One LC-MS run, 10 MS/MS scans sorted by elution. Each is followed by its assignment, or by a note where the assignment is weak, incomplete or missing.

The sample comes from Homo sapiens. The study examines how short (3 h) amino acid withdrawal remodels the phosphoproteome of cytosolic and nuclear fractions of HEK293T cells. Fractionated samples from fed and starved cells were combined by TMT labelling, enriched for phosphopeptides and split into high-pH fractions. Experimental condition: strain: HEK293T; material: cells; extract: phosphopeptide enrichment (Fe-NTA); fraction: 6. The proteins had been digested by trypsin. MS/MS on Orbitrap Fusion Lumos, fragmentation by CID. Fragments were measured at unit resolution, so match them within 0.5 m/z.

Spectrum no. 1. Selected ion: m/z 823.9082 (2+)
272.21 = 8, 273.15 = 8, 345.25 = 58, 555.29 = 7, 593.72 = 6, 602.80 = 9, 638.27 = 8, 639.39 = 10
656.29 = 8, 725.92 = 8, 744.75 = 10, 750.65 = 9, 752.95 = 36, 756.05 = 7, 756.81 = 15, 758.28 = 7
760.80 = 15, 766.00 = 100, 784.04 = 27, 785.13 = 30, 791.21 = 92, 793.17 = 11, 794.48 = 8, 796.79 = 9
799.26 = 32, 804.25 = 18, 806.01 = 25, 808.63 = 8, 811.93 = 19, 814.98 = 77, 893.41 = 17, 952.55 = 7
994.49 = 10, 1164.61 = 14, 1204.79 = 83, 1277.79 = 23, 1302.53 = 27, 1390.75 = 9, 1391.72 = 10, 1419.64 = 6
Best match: [TMT6plex]-DPLTHTSNS[Phospho]LPR (0.50) / [TMT6plex]-DPLTHTS[Phospho]NSLPR (0.30) / [TMT6plex]-DPLTHT[Phospho]SNSLPR (0.20)
The fragments leave the site open.
Peak labels for the first candidate: 272.21 is y_2, 345.25 is b_1, 555.29 is b_3, 602.80 is y_11-98^2, 638.27 is b_4-18, 639.39 is b_10-98^2, 656.29 is b_4, 752.95 is y_6, 756.05 is y_7-98, 793.17 is b_5, 814.98 is precursor-18^2, 893.41 is y_8-98, 994.49 is y_9-98, 1164.61 is b_9-98, 1302.53 is y_11

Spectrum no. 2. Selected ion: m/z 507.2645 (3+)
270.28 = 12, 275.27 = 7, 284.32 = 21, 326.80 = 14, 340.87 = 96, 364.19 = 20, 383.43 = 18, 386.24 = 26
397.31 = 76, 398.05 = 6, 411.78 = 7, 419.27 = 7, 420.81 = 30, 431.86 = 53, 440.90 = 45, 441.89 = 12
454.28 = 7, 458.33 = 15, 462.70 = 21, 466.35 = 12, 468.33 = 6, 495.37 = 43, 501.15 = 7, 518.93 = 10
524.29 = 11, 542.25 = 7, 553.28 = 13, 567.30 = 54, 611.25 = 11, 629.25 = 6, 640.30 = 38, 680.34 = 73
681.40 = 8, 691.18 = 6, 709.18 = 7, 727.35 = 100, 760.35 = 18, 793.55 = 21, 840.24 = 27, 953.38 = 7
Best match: [TMT6plex]-HSLLLSSS[Phospho]PNR (0.95) / [TMT6plex]-HSLLLSS[Phospho]SPNR (0.05)
The fragments leave the site open.
Peak labels for the first candidate: 284.32 is b_3^2, 340.87 is b_4^2, 364.19 is y_6^2, 386.24 is y_3, 397.31 is b_5^2, 411.78 is y_7-18^2, 420.81 is y_7^2, 431.86 is b_6-18^2, 440.90 is b_6^2, 454.28 is b_2, 468.33 is y_8-18^2, 518.93 is b_8-98^2, 542.25 is y_5-98, 553.28 is y_4, 567.30 is b_3 or b_9-98^2, 629.25 is y_6-98, 640.30 is y_5, 680.34 is b_4, 681.40 is b_4 isotope, 727.35 is y_6, 793.55 is b_5, 840.24 is y_7, 953.38 is y_8

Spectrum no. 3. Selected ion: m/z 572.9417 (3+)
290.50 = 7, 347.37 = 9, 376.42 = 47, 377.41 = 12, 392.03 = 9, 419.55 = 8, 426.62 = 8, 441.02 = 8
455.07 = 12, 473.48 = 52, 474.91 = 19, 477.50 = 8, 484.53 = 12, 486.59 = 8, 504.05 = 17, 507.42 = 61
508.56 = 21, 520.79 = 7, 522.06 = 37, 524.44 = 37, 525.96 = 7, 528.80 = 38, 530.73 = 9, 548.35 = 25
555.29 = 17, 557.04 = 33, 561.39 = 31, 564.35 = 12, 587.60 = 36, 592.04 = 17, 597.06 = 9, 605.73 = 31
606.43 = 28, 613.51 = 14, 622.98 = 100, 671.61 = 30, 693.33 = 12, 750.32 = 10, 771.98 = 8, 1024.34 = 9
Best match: [TMT6plex]-NSS[Phospho]GPQSGWMK[TMT6plex] (0.55) / [TMT6plex]-NS[Phospho]SGPQSGWMK[TMT6plex] (0.40)
The fragments leave the site open.
Peak labels for the first candidate: 347.37 is y_3^2, 376.42 is y_1, 377.41 is y_1 isotope, 392.03 is b_6-98^2, 419.55 is y_5^2, 441.02 is b_6^2, 484.53 is b_7^2, 504.05 is b_8-18^2, 507.42 is y_2, 508.56 is y_2 isotope, 557.04 is b_9-98^2, 597.06 is b_9-18^2, 605.73 is b_9^2, 671.61 is b_10^2, 693.33 is y_3, 750.32 is y_4, 1024.34 is b_8

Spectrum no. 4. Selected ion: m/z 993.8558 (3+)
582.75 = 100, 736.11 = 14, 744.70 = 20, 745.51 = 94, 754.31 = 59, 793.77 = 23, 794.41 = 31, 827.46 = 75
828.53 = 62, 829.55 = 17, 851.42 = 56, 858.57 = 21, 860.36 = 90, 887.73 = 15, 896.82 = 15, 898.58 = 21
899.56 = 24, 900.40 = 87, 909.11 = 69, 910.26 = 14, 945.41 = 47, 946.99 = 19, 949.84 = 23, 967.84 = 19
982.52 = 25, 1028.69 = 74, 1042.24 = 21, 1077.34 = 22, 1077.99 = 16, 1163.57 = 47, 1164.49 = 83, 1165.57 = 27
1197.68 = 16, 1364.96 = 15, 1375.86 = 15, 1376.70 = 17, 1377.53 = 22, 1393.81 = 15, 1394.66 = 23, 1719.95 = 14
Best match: [TMT6plex]-K[TMT6plex]RESESES[Phospho]DETPPAAPQLIK[TMT6plex] (0.45) / [TMT6plex]-K[TMT6plex]RESES[Phospho]ESDETPPAAPQLIK[TMT6plex] (0.30) / [TMT6plex]-K[TMT6plex]RES[Phospho]ESESDETPPAAPQLIK[TMT6plex] (0.10) / [TMT6plex]-K[TMT6plex]RESESESDET[Phospho]PPAAPQLIK[TMT6plex] (0.05)
The fragments leave the site open.
Peak labels for the first candidate: 582.75 is y_9^2, 744.70 is b_9-98^2 or b_16-18^3, 793.77 is b_9^2, 827.46 is y_5, 858.57 is b_10^2, 860.36 is b_11-98^2, 898.58 is y_6, 909.11 is b_11^2, 1077.34 is b_15^2, 1163.57 is y_9, 1376.70 is y_11-17, 1393.81 is y_11

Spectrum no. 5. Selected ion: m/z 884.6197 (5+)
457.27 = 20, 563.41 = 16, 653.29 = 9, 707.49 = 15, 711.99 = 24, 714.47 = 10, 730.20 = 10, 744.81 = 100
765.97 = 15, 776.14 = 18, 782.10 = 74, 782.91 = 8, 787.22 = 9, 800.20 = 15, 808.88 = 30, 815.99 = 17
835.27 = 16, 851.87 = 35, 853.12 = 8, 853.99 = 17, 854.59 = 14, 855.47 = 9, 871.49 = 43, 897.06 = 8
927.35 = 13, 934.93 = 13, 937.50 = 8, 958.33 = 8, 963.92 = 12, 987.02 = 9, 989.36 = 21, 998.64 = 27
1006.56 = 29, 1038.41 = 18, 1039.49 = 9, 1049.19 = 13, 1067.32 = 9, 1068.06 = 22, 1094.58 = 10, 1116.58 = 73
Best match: [TMT6plex]-QVPVM[Oxidation]QGTGMQGASIQGGSQPGGFS[Phospho]PGQNQVTPQDHEK[TMT6plex] (0.45) / [TMT6plex]-QVPVMQGTGM[Oxidation]QGASIQGGSQPGGFS[Phospho]PGQNQVTPQDHEK[TMT6plex] (0.35) / [TMT6plex]-QVPVM[Oxidation]QGTGMQGASIQGGSQPGGFSPGQNQVT[Phospho]PQDHEK[TMT6plex] (0.10)
The fragments leave the site open.
Peak labels for the first candidate: 457.27 is b_2, 653.29 is b_4, 853.99 is y_13^2, 934.93 is y_24^3, 937.50 is y_14^2, 963.92 is y_25^3, 1094.58 is b_20^2, 1116.58 is y_18^2

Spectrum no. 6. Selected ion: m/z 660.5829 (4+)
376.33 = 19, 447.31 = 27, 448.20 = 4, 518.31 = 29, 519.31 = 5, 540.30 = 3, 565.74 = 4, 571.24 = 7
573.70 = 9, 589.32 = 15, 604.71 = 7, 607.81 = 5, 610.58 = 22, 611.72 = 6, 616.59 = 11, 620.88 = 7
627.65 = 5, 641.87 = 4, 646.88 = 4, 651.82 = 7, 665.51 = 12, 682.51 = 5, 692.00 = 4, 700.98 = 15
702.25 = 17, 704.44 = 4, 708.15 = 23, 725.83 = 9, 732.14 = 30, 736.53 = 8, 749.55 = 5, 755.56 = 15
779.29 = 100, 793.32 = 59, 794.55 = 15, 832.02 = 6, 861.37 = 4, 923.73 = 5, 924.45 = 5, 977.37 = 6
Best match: [TMT6plex]-VSS[Phospho]PLPSPSAMTDAANSQAAAK[TMT6plex] (0.65) / [TMT6plex]-VS[Phospho]SPLPSPSAMTDAANSQAAAK[TMT6plex] (0.15) / [TMT6plex]-VSSPLPS[Phospho]PSAMTDAANSQAAAK[TMT6plex] (0.05)
The fragments leave the site open.
Peak labels for the first candidate: 376.33 is y_1, 447.31 is y_2, 448.20 is y_2 isotope, 518.31 is y_3, 519.31 is y_3 isotope, 589.32 is y_4, 682.51 is b_11^2, 704.44 is y_12^2, 793.32 is b_5, 832.02 is y_15^2, 861.37 is b_15^2, 977.37 is b_7

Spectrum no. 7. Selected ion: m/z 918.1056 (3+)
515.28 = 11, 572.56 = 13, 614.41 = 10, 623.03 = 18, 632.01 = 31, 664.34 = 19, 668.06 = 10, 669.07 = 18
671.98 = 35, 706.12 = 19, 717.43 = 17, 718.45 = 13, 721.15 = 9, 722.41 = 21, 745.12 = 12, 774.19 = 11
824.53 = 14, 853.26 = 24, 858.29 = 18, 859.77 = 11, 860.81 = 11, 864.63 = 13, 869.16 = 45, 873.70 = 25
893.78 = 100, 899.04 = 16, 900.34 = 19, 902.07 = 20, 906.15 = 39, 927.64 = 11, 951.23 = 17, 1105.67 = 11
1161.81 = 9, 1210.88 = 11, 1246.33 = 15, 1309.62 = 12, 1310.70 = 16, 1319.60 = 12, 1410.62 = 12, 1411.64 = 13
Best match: [TMT6plex]-ATLVESSTSGFTPGGGGS[Phospho]SVSMIASR (0.35) / [TMT6plex]-ATLVESSTSGFTPGGGGSS[Phospho]VSMIASR (0.35) / [TMT6plex]-ATLVESSTSGFTPGGGGSSVS[Phospho]MIASR (0.10) / [TMT6plex]-ATLVESSTSGFT[Phospho]PGGGGSSVSMIASR (0.05) / none of these (0.15)
The fragments leave the site open.
Peak labels for the first candidate: 515.28 is b_3, 614.41 is b_4, 623.03 is y_14-98^2 or y_13^2, 664.34 is y_6, 671.98 is y_14^2, 722.41 is y_15^2, 774.19 is b_14-18^2, 824.53 is y_17^2, 1105.67 is b_9, 1161.81 is b_23-98^2, 1210.88 is b_23^2, 1246.33 is b_24^2, 1309.62 is b_11, 1410.62 is b_12

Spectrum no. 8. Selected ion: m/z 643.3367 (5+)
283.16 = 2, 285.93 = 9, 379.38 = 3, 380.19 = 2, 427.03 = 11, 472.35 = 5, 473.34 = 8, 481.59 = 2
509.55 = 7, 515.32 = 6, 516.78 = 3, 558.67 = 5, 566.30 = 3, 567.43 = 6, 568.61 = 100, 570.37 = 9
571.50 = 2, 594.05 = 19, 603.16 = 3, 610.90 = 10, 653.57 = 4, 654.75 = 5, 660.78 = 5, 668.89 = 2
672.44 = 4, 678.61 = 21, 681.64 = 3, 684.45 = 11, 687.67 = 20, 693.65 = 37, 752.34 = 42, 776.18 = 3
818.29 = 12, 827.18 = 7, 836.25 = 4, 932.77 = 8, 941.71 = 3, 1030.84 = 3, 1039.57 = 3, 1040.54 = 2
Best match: [TMT6plex]-YDIPATAATATS[Phospho]PTPNPVPSVPANPPK[TMT6plex] (0.40) / [TMT6plex]-YDIPATAATATSPT[Phospho]PNPVPSVPANPPK[TMT6plex] (0.10) / none of these (0.50)
The fragments leave the site open.
Peak labels for the first candidate: 285.93 is y_3^2, 427.03 is y_6^2, 473.34 is y_2, 568.61 is y_9^2, 570.37 is y_3, 571.50 is y_3 isotope, 684.45 is y_4

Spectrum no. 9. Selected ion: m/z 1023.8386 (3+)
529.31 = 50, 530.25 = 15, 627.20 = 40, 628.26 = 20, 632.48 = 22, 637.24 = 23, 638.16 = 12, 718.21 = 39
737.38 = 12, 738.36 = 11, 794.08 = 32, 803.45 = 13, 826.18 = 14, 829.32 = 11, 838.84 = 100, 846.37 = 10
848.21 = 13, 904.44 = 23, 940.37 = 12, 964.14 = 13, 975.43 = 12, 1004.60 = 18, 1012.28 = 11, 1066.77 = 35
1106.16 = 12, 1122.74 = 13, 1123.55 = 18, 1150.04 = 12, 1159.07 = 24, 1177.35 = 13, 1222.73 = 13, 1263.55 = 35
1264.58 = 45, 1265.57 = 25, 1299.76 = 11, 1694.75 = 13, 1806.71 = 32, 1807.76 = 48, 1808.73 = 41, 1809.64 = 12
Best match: [TMT6plex]-FQDLLSEENESTALPQVLAQPS[Phospho]TSR (0.35) / [TMT6plex]-FQDLLSEENESTALPQVLAQPSTS[Phospho]R (0.35) / [TMT6plex]-FQDLLSEENESTALPQVLAQPST[Phospho]SR (0.20)
The fragments leave the site open.
Peak labels for the first candidate: 529.31 is y_5-98, 627.20 is y_5, 628.26 is y_5 isotope, 632.48 is y_11^2, 737.38 is y_6-18, 826.18 is y_7, 829.32 is b_5-17, 846.37 is b_5, 904.44 is b_14^2, 940.37 is y_9-98 or y_17^2, 1004.60 is y_18^2, 1122.74 is b_18^2, 1263.55 is y_11, 1806.71 is b_14

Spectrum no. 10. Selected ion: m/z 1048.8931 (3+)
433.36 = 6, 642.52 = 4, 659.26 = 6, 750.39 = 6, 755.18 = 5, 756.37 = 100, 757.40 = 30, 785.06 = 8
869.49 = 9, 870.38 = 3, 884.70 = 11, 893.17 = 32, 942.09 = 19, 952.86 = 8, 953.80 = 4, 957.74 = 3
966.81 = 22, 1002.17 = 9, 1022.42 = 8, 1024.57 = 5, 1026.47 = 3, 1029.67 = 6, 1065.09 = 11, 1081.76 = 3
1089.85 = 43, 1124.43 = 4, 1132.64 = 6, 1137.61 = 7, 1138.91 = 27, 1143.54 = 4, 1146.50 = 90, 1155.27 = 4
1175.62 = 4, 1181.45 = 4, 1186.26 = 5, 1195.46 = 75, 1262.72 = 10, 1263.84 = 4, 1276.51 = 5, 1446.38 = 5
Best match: [TMT6plex]-GEILLEEEK[TMT6plex]S[Phospho]TDFVFIPPEGK[TMT6plex] (0.75) / [TMT6plex]-GEILLEEEK[TMT6plex]ST[Phospho]DFVFIPPEGK[TMT6plex] (0.20)
The fragments leave the site open.
Peak labels for the first candidate: 433.36 is y_2, 642.52 is b_4, 659.26 is y_4, 750.39 is b_9^2, 756.37 is y_5, 757.40 is y_5 isotope, 785.06 is b_10-98^2, 869.49 is y_6, 870.38 is y_6 isotope, 884.70 is b_11^2 or b_6, 893.17 is b_12-98^2, 942.09 is b_12^2, 966.81 is b_13-98^2, 1002.17 is y_13^2, 1065.09 is b_14^2, 1089.85 is b_15-98^2, 1124.43 is b_8-18, 1138.91 is b_15^2, 1146.50 is b_16-98^2 or y_16-98^2, 1186.26 is b_16-18^2, 1195.46 is y_16^2 or b_16^2, 1262.72 is y_9, 1263.84 is y_9 isotope